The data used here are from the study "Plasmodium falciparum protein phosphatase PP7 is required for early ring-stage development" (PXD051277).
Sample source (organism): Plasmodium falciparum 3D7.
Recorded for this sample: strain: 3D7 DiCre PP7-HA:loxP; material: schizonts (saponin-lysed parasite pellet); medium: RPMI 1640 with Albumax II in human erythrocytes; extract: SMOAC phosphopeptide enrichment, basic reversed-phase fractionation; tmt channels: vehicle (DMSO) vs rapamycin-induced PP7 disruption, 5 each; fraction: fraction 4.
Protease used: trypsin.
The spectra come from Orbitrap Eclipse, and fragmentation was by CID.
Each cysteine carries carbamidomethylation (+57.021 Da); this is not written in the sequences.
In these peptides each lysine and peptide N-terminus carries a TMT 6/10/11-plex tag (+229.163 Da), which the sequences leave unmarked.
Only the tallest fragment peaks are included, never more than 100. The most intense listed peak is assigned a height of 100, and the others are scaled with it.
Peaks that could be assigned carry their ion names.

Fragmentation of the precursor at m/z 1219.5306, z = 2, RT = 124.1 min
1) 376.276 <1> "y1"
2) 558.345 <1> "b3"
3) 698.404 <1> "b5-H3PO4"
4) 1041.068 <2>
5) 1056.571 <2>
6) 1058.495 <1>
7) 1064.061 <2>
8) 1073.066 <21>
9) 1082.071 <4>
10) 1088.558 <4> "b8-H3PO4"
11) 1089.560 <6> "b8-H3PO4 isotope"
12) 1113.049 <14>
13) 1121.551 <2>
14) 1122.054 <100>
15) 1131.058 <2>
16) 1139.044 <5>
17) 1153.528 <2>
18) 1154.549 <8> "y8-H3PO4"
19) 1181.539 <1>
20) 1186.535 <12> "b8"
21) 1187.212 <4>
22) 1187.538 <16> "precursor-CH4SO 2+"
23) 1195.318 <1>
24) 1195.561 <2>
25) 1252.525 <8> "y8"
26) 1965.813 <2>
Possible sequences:
#1 SIQAS[Phospho]NFEPS[Phospho]GS[Phospho]M[Oxidation]QLK [0.85]
Modifications: phosphorylation on S5, phosphorylation on S10, phosphorylation on S12 and oxidation on M13
Chemical formula: C89[13C]8H161N22[15N]2O40P3S
Precursor mass error: +0.9 ppm
Explained intensity: 26%
Bonds covered: 3 of 15
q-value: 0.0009
From protein: Inner membrane complex protein 1c, putative (PF3D7_1003600, Q8IK01)
Species: Plasmodium falciparum
Measured neutral mass: 2437.047 Da